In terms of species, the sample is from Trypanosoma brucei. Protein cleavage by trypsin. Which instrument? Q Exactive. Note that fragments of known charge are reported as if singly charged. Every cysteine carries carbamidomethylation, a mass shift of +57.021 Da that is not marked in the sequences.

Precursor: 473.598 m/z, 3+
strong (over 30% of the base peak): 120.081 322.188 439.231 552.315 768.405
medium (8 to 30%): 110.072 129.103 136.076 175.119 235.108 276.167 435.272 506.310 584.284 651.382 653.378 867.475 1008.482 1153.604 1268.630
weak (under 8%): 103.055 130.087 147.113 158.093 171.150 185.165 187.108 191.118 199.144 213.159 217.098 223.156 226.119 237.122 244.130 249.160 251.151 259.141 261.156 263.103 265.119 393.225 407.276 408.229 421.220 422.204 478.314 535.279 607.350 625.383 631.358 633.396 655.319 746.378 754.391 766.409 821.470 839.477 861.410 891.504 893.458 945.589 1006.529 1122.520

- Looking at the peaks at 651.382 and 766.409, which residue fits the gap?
  A difference of 115.027 is observed; it matches aspartate (D), residue mass 115.027.

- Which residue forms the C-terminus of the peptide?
  The residue is arginine (R).

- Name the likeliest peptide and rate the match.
  LAHLAFDVLYTR [99%]

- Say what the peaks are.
  * 175.119 = y1
* 276.167 = y2
* 439.231 = y3
* 552.315 = y4
* 651.382 = y5
* 766.409 = y6
* 322.188 = b3
* 435.272 = b4
* 506.310 = b5
* 653.378 = b6
* 768.405 = b7
* 867.475 = b8
* 158.093 = y1-NH3
* 259.141 = y2-NH3
* 421.220 = y3-H2O
* 422.204 = y3-NH3
* 407.276 = a4
* 478.314 = a5
* 625.383 = a6
* 839.477 = a8
* 185.165 = int(VL-CO)
* 213.159 = int(VL)
* 223.156 = int(HL-CO)
* 235.108 = int(FD-CO)
* 237.122 = int(YT-CO)
* 251.151 = int(HL)
* 263.103 = int(FD)
* 265.119 = int(YT)
* 393.225 = int(AHLA)
* 110.072 = Imm-H
* 120.081 = Imm-F
* 136.076 = Imm-Y

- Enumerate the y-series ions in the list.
  y1, y2, y3, y4, y5 and y6.

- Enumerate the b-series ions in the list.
  b3, b4, b5, b6, b7 and b8.